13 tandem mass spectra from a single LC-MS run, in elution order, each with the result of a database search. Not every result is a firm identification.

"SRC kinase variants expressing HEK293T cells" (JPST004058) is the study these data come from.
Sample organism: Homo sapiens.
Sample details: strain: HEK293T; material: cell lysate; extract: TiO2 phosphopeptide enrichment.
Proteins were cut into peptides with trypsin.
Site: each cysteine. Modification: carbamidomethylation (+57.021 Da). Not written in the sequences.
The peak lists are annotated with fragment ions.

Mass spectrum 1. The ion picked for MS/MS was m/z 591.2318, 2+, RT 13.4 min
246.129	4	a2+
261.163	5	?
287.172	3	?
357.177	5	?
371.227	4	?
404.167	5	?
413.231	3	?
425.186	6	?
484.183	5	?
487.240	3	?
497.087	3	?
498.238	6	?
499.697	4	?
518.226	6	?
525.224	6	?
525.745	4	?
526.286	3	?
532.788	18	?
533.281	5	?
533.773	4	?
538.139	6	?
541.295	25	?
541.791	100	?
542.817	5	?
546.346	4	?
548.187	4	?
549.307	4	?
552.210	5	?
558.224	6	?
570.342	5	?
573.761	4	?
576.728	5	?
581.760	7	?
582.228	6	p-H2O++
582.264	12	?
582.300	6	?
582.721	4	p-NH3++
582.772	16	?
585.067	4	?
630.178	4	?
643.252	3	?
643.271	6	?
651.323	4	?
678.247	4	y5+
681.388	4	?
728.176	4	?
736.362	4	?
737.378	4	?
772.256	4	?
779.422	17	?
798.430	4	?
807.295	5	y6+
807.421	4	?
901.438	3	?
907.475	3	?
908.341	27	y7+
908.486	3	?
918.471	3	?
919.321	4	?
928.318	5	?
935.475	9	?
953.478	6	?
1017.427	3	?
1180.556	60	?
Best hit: CLTEY(+79.97)SSNK
Estimated confidence: likely
Alternative assignments: CLTEYSS(+79.97)NK - unlikely; CLTEYS(+79.97)SNK - unlikely
Positional isomers that this scan does not fully resolve.
Precursor neutral mass: 1180.449 Da

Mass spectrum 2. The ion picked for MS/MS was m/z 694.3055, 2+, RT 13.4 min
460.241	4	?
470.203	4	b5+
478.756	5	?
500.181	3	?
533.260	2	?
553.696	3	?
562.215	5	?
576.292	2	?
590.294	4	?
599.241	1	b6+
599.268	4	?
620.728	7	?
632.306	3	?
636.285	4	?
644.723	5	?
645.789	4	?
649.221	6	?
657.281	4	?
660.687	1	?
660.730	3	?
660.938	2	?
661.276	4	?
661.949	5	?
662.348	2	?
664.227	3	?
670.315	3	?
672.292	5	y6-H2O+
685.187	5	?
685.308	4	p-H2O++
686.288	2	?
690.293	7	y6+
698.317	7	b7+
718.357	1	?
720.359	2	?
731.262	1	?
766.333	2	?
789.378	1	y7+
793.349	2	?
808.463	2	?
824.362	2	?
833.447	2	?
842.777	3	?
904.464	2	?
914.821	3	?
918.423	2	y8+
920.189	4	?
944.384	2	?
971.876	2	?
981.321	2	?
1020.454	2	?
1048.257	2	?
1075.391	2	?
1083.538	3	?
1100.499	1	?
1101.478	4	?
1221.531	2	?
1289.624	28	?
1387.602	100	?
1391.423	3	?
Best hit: SASSHEVPPGS(+79.97)PR
Estimated confidence: probable
Alternative assignments: nothing close
Intensity explained: 10%; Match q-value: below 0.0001; Precursor neutral mass: 1386.596 Da

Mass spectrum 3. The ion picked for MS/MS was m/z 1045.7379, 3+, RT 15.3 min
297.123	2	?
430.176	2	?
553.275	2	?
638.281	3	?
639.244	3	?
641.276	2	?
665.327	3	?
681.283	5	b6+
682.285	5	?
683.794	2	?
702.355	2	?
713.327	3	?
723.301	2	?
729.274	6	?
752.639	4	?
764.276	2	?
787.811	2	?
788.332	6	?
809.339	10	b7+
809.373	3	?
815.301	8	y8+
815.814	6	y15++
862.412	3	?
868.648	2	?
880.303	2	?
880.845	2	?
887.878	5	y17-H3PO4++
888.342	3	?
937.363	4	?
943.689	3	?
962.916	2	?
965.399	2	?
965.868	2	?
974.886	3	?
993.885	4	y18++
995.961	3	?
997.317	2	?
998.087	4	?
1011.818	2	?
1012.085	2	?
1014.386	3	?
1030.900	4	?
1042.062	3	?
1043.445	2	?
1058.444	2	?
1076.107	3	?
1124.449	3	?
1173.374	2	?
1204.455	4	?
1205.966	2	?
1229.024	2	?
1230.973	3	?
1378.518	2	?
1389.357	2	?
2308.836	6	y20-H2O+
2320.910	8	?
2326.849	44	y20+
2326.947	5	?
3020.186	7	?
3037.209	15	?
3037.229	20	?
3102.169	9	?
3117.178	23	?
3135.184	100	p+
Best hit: QSSYSQQPY(+79.97)NNQGQQQNMESSGS(+79.97)QGGR
Estimated confidence: unlikely
Alternative assignments: QSSYSQQPY(+79.97)NNQGQQQNMESS(+79.97)GSQGGR - unlikely; QSSYSQQPY(+79.97)NNQGQQQNMES(+79.97)SGSQGGR - unlikely
Positional isomers that this scan does not fully resolve.
Precursor neutral mass: 3134.192 Da

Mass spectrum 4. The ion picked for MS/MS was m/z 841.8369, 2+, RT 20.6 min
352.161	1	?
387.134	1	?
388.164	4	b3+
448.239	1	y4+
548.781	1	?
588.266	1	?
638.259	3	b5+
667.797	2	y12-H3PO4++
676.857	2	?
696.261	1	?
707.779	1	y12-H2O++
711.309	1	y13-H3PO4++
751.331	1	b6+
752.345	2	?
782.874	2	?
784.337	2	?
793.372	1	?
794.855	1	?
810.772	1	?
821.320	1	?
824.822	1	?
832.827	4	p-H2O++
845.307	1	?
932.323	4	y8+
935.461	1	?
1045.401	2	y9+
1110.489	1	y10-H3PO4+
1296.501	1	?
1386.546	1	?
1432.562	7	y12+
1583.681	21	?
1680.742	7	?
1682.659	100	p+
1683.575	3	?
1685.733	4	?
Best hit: YSHSYLS(+79.97)DSDTEAK
Estimated confidence: possible
Alternative assignments: YSHSYLSDS(+79.97)DTEAK - possible
Positional isomers that this scan does not fully resolve.
Precursor neutral mass: 1681.659 Da

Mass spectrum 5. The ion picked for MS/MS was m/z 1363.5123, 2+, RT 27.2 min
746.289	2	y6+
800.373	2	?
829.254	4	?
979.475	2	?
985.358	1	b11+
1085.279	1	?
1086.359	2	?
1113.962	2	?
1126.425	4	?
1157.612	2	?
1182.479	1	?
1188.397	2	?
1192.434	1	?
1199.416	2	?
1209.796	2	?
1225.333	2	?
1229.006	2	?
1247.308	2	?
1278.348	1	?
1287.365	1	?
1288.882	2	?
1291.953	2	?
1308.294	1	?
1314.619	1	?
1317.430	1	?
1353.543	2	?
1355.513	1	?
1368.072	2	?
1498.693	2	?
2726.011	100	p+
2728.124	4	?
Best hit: GSYGGGDGGYNGFGGDGGNYGGGPGY(+79.97)SSR
Estimated confidence: unlikely
Alternative assignments: GSYGGGDGGYNGFGGDGGNYGGGPGYS(+79.97)SR - unlikely; GSYGGGDGGYNGFGGDGGNYGGGPGYSS(+79.97)R - unlikely
Positional isomers that this scan does not fully resolve.
Precursor neutral mass: 2725.010 Da

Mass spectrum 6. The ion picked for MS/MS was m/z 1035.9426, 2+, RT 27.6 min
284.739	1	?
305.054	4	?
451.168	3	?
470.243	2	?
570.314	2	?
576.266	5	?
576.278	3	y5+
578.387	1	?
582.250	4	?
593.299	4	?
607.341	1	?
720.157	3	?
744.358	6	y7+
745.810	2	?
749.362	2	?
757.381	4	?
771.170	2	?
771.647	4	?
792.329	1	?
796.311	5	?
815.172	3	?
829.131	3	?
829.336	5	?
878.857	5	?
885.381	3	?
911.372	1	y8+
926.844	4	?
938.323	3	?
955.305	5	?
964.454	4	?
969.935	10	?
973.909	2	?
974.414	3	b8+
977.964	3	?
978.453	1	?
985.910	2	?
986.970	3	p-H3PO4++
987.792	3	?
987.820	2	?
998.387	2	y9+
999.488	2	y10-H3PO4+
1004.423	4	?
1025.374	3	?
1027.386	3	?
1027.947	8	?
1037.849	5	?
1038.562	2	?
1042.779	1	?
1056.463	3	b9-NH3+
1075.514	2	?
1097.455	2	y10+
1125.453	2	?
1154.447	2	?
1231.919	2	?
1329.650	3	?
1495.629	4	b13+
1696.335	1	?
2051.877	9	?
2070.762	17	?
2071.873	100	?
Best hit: QLLCTNEDVSS(+79.97)PASADQR
Estimated confidence: likely
Alternative assignments: QLLCTNEDVS(+79.97)SPASADQR - unlikely
Positional isomers that this scan does not fully resolve.
Precursor neutral mass: 2069.871 Da

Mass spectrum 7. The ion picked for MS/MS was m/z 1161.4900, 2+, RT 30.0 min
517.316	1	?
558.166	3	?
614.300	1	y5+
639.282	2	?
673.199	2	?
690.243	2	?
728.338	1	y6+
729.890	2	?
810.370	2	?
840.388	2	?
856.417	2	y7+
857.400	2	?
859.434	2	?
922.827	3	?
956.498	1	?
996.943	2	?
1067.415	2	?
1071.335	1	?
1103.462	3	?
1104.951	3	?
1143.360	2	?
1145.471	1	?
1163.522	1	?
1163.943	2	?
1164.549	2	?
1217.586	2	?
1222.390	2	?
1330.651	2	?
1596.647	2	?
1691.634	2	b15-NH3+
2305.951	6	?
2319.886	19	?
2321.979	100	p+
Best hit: QDSSTGSY(+79.97)SINFVQNPNNNR
Estimated confidence: unlikely
Alternative assignments: QDSSTGSYS(+79.97)INFVQNPNNNR - unlikely; QDSSTGS(+79.97)YSINFVQNPNNNR - unlikely; QDSS(+79.97)TGSYSINFVQNPNNNR - unlikely
Positional isomers that this scan does not fully resolve.
Precursor neutral mass: 2320.965 Da

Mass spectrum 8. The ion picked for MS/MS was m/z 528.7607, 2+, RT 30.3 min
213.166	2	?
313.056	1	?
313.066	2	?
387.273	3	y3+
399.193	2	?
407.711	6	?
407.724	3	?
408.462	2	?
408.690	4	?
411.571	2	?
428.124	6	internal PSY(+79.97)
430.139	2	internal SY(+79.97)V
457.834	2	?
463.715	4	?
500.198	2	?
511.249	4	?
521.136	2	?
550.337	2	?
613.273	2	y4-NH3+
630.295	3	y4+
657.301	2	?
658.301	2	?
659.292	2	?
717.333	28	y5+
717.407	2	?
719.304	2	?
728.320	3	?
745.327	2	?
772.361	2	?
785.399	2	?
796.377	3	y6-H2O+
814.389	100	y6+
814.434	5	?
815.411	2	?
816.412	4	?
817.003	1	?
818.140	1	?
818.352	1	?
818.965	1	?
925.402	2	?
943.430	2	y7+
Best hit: LEPSY(+79.97)VIR
Estimated confidence: possible
Alternative assignments: LEPSY(+79.97)VLR - possible
I/L variants: identical fragment masses.
Precursor neutral mass: 1055.507 Da

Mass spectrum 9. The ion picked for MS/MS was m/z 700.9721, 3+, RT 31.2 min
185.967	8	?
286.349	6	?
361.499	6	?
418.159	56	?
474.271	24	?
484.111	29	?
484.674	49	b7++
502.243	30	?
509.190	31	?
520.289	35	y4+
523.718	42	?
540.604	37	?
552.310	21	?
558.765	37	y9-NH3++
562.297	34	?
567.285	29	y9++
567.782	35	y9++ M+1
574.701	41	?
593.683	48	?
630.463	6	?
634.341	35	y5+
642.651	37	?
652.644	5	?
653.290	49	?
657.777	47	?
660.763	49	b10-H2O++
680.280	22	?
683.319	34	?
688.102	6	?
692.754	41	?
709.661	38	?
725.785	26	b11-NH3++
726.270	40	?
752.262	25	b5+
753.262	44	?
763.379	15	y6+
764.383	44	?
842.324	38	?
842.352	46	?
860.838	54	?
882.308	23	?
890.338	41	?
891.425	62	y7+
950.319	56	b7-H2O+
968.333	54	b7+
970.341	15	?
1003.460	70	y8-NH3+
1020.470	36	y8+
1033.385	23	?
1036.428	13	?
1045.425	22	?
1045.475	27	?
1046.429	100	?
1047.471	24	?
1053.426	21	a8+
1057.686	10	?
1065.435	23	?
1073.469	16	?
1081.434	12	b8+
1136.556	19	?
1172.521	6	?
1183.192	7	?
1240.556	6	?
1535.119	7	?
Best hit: LHEEY(+79.97)ESLEQENTMLR
Estimated confidence: probable
Alternative assignments: nothing close
Intensity explained: 32%; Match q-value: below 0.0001; Precursor neutral mass: 2099.894 Da

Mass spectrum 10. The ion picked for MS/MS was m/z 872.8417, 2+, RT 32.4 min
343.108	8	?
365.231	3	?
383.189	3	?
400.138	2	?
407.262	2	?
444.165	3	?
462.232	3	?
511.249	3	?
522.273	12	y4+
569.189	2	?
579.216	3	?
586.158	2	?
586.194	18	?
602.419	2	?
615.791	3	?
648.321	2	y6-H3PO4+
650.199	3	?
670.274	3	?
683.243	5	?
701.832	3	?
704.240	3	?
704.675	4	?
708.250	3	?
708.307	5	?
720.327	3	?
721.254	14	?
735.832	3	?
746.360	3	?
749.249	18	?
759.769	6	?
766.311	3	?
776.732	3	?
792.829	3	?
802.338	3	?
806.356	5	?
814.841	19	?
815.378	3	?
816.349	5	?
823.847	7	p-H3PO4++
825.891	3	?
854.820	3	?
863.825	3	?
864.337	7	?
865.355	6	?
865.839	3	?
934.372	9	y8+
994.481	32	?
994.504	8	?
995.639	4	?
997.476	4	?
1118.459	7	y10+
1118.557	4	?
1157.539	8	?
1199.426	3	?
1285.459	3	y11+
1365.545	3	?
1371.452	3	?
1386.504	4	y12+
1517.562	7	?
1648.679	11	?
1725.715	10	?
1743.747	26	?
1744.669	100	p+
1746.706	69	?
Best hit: VQMTS(+79.97)PSSTGS(+79.97)PMFK
Estimated confidence: likely
Alternative assignments: VQMTS(+79.97)PSS(+79.97)TGSPMFK - unlikely
Positional isomers that this scan does not fully resolve.
Precursor neutral mass: 1743.669 Da

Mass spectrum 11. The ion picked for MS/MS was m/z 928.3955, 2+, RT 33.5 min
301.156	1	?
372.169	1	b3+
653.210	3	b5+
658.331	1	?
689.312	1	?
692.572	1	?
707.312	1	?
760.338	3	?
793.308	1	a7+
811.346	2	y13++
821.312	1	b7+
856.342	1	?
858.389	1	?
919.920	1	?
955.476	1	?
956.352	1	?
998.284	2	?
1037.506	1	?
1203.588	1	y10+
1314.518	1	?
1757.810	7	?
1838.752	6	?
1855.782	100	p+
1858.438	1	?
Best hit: AYHNS(+79.97)PAY(+79.97)LAYINAK
Estimated confidence: possible
Alternative assignments: AYHNS(+79.97)PAYLAY(+79.97)INAK - unlikely
Positional isomers that this scan does not fully resolve.
Precursor neutral mass: 1854.776 Da

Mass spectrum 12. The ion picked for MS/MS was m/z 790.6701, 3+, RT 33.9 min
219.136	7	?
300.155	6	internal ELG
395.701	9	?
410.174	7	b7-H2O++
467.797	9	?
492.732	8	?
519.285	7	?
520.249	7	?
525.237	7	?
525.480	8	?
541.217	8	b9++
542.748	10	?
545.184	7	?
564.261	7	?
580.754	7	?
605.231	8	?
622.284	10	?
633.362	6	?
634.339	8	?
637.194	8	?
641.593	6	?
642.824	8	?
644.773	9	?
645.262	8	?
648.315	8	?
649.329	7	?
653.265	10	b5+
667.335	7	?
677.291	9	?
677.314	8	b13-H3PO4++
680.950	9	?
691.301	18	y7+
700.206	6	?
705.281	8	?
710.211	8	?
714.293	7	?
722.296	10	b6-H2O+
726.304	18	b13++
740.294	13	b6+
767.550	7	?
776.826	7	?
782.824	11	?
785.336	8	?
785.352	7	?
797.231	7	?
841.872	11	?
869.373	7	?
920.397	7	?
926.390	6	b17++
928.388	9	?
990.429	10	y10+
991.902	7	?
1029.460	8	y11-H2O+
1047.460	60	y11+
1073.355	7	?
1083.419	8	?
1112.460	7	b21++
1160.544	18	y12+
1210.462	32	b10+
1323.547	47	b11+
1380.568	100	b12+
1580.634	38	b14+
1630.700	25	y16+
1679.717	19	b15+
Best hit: RDS(+79.97)LTSPEDELGAEVGDEAGDK
Estimated confidence: likely
Alternative assignments: RDSLT(+79.97)SPEDELGAEVGDEAGDK - unlikely; RDSLTS(+79.97)PEDELGAEVGDEAGDK - unlikely
Positional isomers that this scan does not fully resolve.
Precursor neutral mass: 2368.988 Da

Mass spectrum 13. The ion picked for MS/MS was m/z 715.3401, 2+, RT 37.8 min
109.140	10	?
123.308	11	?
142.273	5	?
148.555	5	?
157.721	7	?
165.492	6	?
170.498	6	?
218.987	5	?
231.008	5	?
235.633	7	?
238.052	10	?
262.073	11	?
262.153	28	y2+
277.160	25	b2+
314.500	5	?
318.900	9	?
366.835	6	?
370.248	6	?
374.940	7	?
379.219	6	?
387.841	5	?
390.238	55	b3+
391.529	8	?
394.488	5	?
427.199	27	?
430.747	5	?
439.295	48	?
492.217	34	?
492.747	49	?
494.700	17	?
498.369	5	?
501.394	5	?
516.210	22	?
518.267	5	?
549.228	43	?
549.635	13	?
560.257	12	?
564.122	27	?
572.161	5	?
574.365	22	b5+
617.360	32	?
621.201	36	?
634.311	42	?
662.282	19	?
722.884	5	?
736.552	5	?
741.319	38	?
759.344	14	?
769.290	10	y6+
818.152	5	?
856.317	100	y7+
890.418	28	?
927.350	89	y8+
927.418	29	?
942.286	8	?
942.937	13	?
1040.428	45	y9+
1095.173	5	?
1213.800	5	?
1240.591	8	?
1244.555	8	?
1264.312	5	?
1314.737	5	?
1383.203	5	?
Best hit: YLLLASS(+79.97)PQDSR
Estimated confidence: probable
Alternative assignments: nothing close
Intensity explained: 33%; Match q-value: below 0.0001; Precursor neutral mass: 1428.666 Da